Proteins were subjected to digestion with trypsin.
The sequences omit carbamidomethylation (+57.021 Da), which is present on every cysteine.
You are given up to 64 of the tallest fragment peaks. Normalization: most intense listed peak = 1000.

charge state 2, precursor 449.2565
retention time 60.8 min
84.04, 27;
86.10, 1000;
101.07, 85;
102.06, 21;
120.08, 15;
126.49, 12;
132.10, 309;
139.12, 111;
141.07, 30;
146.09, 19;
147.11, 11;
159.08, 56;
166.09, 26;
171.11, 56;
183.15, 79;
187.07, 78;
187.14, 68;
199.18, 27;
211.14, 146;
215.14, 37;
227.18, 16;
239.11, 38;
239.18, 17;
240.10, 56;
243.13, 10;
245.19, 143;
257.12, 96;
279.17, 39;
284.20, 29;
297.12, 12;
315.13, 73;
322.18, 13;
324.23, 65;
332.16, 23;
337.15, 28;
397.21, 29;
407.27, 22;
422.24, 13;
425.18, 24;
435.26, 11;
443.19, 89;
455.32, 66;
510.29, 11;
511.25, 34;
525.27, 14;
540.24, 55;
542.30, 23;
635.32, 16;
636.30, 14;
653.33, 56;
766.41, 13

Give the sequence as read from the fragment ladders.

The neutral mass is 896.498 Da for the 2+ precursor at m/z 449.2565.

The y series is read from the C-terminus and starts from water plus a proton (19.018):
y1 132.10: +113.08 = L/I
y2 245.19: +113.09 = L/I
y4 455.32: +210.13 = a gap consistent with L/I + P
Gap from the last y ion to MH+: 442.19 = a gap of unknown composition

b ions: N-terminus first, starting mass one proton (1.007):
b(n) 187.07: +186.06 = a gap consistent with W, or A + D, or E + G
b(n) 315.13: +128.06 = Q
b(n) 443.19: +128.06 = Q
b(n) 540.24: +97.05 = P
b(n) 653.33: +113.09 = L/I
b(n) 766.41: +113.08 = L/I
Between the last b ion and the whole peptide (MH+ - H2O): 113.09 = L/I

The steps fix <gap 186.06>QQPLLL, where a mass stands for residues that they leave open. I and L are not distinguished.

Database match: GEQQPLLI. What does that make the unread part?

186.06: GE, 186.064 by calculation
Total: 896.497 Da calculated, 896.498 Da from the precursor.

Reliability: firm, 99%
Peaks accounted for: 84.04 imm(E-H2O), 86.10 imm(L/I), 101.07 imm(Q), 102.06 imm(E), 132.10 y1, 159.08 a2, 183.15 internal PL-CO, 187.07 b2, 211.14 internal PL, 227.18 y2-H2O, 245.19 y2, 257.12 internal QQ, 297.12 b3-H2O, 315.13 b3, 324.23 internal PLL, 425.18 b4-H2O, 443.19 b4, 455.32 y4, 540.24 b5, 635.32 b6-H2O, 636.30 b6-NH3, 653.33 b6, 766.41 b7